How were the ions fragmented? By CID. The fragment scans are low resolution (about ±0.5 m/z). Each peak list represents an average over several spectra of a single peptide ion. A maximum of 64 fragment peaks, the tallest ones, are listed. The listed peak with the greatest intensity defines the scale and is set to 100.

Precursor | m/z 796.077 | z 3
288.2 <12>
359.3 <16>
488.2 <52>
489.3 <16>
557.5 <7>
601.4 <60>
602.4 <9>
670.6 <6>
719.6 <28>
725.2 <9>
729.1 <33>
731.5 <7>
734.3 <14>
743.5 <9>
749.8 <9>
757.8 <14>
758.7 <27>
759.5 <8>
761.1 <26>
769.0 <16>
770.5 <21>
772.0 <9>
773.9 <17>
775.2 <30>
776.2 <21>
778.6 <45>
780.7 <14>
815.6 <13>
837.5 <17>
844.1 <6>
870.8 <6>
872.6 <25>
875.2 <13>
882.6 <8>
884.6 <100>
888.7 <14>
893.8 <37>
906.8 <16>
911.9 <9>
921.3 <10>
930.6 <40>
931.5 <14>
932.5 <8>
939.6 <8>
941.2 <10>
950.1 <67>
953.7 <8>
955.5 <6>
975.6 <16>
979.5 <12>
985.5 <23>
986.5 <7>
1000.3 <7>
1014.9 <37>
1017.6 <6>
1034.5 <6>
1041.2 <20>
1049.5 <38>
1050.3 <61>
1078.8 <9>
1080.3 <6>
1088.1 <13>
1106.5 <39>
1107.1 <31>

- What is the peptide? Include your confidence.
  1. LVDC(cam)SPSIIDEQVDTILEALR, 99%

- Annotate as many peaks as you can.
  y2 288.2
y3 359.3
b4 or y4 488.2
y5 601.4
y5 isotope 602.4
b13^2 729.1
y13^2 757.8
y7 815.6
b16-H2O^2 884.6
b16^2 893.8
y16^2 906.8
y8 930.6
y8 isotope 931.5
b17-H2O^2 or y17-H2O^2 941.2
b17^2 or y17^2 950.1
b9 985.5
b9 isotope 986.5
b18^2 1014.9
b19-H2O^2 1041.2
b19^2 1050.3
b20^2 1106.5

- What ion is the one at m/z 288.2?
  m/z 288.2 represents y2, namely the last 2 residues (LR), charge 1+.

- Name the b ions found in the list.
  b9, b13, b16, b18, b19 and b20.